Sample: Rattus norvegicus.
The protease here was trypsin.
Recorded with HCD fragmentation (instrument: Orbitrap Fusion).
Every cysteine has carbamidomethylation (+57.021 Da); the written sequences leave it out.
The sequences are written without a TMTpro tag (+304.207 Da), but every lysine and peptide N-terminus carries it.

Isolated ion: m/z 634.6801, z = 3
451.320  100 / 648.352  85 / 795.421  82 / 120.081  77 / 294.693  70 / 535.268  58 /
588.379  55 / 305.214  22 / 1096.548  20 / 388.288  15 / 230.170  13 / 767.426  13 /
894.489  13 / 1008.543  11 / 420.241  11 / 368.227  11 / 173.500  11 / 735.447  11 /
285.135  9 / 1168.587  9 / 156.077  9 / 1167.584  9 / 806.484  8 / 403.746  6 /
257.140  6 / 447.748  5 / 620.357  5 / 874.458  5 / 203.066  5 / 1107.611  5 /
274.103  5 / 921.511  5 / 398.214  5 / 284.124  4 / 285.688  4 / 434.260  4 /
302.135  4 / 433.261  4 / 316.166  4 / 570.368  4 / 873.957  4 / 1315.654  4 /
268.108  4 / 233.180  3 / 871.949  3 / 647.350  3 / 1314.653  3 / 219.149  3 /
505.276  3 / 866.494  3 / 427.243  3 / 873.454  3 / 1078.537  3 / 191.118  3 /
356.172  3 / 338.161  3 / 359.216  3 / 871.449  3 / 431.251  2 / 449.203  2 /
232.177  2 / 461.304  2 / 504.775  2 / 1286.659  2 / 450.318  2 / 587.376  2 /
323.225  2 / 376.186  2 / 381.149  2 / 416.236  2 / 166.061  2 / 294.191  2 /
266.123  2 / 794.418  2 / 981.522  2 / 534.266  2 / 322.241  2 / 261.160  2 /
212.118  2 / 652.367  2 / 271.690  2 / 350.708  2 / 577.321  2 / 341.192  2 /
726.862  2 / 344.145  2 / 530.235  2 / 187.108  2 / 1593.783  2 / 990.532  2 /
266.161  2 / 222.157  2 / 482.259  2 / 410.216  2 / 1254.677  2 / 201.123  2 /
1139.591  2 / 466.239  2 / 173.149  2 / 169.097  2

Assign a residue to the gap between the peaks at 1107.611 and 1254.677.
Difference 147.066, in line with phenylalanine (F) (residue mass 147.068).

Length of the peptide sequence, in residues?
It contains 11 residues.

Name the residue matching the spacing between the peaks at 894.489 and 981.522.
Subtraction gives 87.033, which matches the residue mass of serine (S) (87.032).

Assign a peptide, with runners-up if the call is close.
DDLFVSDAFHK, 0.99

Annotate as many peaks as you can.
451.320,y1
648.352,b3
795.421,b4
120.081,imm(F)
294.693,y2^2+
535.268,b2
588.379,y2
305.214,cleaved tag
1096.548,b7
767.426,a4
894.489,b5
1008.543,y6
420.241,b1
368.227,y3^2+
735.447,y3
285.135,internal FH
1168.587,b8 iso1
1167.584,b8
806.484,y4
403.746,y4^2+
257.140,internal FH-CO
620.357,a3
203.066,internal SD
1107.611,y7
274.103,internal SDA
921.511,y5
284.124,internal VSD-H2O
302.135,internal VSD
570.368,y2-H2O
1315.654,b9 iso1
1314.653,b9
866.494,a5
1078.537,b7-H2O
356.172,internal AFH
449.203,internal FVSD
504.775,y6^2+
1286.659,a9
376.186,internal DLF
981.522,b6
261.160,internal LF
187.108,internal VS
990.532,y6-H2O
1254.677,y8
1139.591,a8
169.097,internal VS-H2O

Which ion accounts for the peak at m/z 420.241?
The ion observed at m/z 420.241 is b1. It represents the first residue (D), charge 1+.

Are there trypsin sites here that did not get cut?
No site was missed.